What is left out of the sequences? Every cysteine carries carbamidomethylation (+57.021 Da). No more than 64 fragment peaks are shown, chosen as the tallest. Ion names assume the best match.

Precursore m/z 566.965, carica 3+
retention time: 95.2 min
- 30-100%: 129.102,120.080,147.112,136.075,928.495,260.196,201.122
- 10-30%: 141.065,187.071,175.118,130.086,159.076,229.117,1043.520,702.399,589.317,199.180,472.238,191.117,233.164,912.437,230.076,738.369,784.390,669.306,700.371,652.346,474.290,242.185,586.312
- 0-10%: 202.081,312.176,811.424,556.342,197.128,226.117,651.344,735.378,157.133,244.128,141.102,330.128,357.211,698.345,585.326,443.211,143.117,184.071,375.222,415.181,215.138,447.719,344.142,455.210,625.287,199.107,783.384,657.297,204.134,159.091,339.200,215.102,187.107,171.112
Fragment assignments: 147.11 is y1 +K; 260.20 is y2 +I; 375.22 is y3 +D; 474.29 is y4 +V; 589.32 is y5 +D; 702.40 is y6 +L; 928.50 is y8 +PE; 1043.52 is y9 +D; 586.31 is y10(2+) +K; 700.37 is y12(2+) +DI; 187.07 is b2 +AD; 415.18 is b4 +ID; 129.10 is y1-H2O; 130.09 is y1-NH3; 242.19 is y2-H2O; 357.21 is y3-H2O; 159.08 is a2; 330.13 is internal-DVD; 344.14 is internal-DID; 443.21 is internal-LDVD; 455.21 is internal-DPEL; 472.24 is internal-DIKD; 669.31 is internal-PELDVD
Leading candidate: ADIDIKDPELDVDIK
Confidence: 0.99
Mods: none
Elemental formula: C74H123N17O28
Calculated mass: 1697.8723 Da
Matched intensity: 45%
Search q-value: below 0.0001
Species: Sparus aurata
Observed mass: 1697.873 Da

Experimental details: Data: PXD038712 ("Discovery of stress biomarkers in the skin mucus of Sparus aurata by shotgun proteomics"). Derived from Sparus aurata. Sample details: material: skin mucus; treatment: hypoxia. Proteins were proteolysed with trypsin. MS instrument: Q Exactive.